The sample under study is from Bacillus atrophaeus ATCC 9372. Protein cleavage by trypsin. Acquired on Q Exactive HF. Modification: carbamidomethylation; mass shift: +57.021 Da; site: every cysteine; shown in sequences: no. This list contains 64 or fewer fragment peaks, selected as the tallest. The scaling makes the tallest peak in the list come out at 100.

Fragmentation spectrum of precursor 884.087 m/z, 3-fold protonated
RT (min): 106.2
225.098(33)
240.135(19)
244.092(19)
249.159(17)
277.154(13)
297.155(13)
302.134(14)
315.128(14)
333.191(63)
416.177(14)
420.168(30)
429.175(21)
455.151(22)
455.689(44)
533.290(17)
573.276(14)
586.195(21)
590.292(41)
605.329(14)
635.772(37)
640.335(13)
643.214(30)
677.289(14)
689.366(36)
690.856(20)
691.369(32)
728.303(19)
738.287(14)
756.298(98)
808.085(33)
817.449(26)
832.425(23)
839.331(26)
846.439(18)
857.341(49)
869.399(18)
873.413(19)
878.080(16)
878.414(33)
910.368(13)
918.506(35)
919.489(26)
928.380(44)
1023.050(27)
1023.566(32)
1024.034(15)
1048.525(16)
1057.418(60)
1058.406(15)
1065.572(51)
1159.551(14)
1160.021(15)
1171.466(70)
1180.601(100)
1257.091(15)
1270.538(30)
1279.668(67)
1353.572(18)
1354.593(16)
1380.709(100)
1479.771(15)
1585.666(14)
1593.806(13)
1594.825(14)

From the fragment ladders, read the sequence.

Neutral mass 2649.239 Da (precursor m/z 884.087, 3+).

y ions in order from the C-terminus, measured from water plus a proton (19.018):
y2 333.191: +314.173 = perhaps K + W (order unknown)
y4 590.292: +257.101 = perhaps A + W, or C(+57.02) + P, or E + Q (order unknown)
y5 689.366: +99.074 = V
y6 817.449: +128.083 = K
y7 918.506: +101.057 = T
y8 1065.572: +147.066 = F
y9 1180.601: +115.029 = D
y10 1279.668: +99.067 = V
y11 1380.709: +101.041 = T
y12 1479.771: +99.062 = V
y13 1593.806: +114.035 = N
Intact peptide (MH+) less the final y ion: 1056.44 = a stretch of undetermined residues

Reading from the N-terminal end, the b series starts at a proton (1.007):
b2 225.098: +224.091 = perhaps H + S (order unknown)
b4 455.151: +230.053 = possibly D + D
b5 586.195: +131.044 = M
b6 643.214: +57.019 = G
b7 756.298: +113.084 = L/I
b8 857.341: +101.043 = T
b9 928.380: +71.039 = A
b10 1057.418: +129.038 = E
b11 1171.466: +114.048 = N
b12 1270.538: +99.072 = V
b 1585.666: +315.128 = perhaps E + W (order unknown)

Result: [gap 224.091][gap 230.053]MGLTAENVTVDFTKV[gap 257.101][gap 314.173], incomplete where a mass is shown. Read L as L or I.

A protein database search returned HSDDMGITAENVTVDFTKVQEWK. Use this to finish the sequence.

The gap of 224.091 is HS, calculated 224.091.
The gap of 230.053 is DD, calculated 230.054.
The gap of 257.101 is QE, calculated 257.101.
The gap of 314.173 is WK, calculated 314.174.
Peptide mass: 2649.238 Da (calculated).

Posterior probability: 0.99
Ions assigned:
m/z 1180.601: y9
m/z 1380.709: y11
m/z 756.298: b7
m/z 1171.466: b11
m/z 1279.668: y10
m/z 333.191: y2
m/z 1057.418: b10
m/z 1065.572: y8
m/z 857.341: b8
m/z 455.689: b9-H2O²⁺
m/z 928.380: b9
m/z 590.292: y4
m/z 635.772: b12²⁺
m/z 689.366: y5
m/z 918.506: y7
m/z 225.098: b2
m/z 878.414: parent-NH3³⁺
m/z 1270.538: b12
m/z 420.168: b8-H2O²⁺
m/z 643.214: b6
m/z 839.331: b8-H2O
m/z 817.449: y6
m/z 455.151: b4
m/z 586.195: b5
m/z 429.175: b8²⁺
m/z 690.856: y11²⁺
m/z 244.092: internal-EN
m/z 728.303: a7
m/z 1353.572: b13-H2O
m/z 533.290: y8²⁺
m/z 878.080: parent-H2O³⁺
m/z 1479.771: y12
m/z 1257.091: y22²⁺
m/z 1024.034: y18-H2O²⁺
m/z 677.289: b13-H2O²⁺
m/z 738.287: b7-H2O
m/z 302.134: internal-TAE
m/z 573.276: y4-NH3
m/z 1585.666: b15
m/z 416.177: internal-TAEN
m/z 315.128: internal-AEN
m/z 910.368: b9-H2O
m/z 640.335: y10²⁺
m/z 1593.806: y13